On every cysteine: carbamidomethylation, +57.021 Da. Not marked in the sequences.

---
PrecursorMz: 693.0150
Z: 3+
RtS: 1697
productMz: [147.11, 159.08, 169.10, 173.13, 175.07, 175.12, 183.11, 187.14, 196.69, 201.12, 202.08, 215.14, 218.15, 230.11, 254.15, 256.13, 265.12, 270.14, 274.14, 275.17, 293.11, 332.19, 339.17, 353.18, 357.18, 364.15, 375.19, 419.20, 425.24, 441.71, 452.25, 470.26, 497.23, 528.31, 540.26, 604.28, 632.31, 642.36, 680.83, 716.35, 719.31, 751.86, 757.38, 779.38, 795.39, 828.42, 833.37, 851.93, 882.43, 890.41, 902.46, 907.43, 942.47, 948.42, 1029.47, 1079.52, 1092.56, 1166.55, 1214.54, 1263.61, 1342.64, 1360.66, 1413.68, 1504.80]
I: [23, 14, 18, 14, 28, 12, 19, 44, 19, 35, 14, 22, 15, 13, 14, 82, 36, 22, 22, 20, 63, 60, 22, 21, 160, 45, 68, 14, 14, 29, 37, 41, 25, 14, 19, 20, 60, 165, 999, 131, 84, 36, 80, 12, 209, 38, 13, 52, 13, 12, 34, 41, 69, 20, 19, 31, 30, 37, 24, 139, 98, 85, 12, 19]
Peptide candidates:
#1 SSVTISAAPPSHNAN[Deamidated]GGPVGGAK: very strong, 99%
Elemental formula: C87H141N27O32; Cleavages seen: 19 of 22; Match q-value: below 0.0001; Source protein: MIF4G domain-containing protein (SMACR_02142, A0A8S8ZRA9); Order not shown by the fragments: P18-V19
What each peak is: {"147.11": "y1", "218.15": "y2", "275.17": "y3", "332.19": "y4", "528.31": "y6", "642.36": "y8", "757.38": "y9", "828.42": "y10", "942.47": "y11", "1079.52": "y12", "540.26": "y12 2+", "1166.55": "y13", "1263.61": "y14", "632.31": "y14 2+", "1360.66": "y15", "680.83": "y15 2+", "716.35": "y16 2+", "751.86": "y17 2+", "795.39": "y18 2+", "851.93": "y19 2+", "902.46": "y20 2+", "175.07": "b2", "274.14": "b3", "375.19": "b4", "201.12": "y2-NH3", "1342.64": "y15-H2O", "1413.68": "y16-H2O", "256.13": "b3-H2O", "357.18": "b4-H2O", "470.26": "b5-H2O", "159.08": "internal SA", "169.10": "internal AP", "187.14": "internal TI-CO", "215.14": "internal TI", "230.11": "internal SAA", "254.15": "internal GPV", "353.18": "internal APPS", "419.20": "internal PPSH", "604.28": "internal PPSHNA"}

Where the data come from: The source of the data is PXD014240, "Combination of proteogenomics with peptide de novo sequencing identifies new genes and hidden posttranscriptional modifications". Taxon: Sordaria macrospora. Recorded for this sample: strain: R19027 (wild type); genotype: wild type; genome: PRJNA391581; material: mycelium; time: 7 days; medium: BMM liquid medium; method: trypsin digestion, pH 8. Protein digestion was performed with trypsin.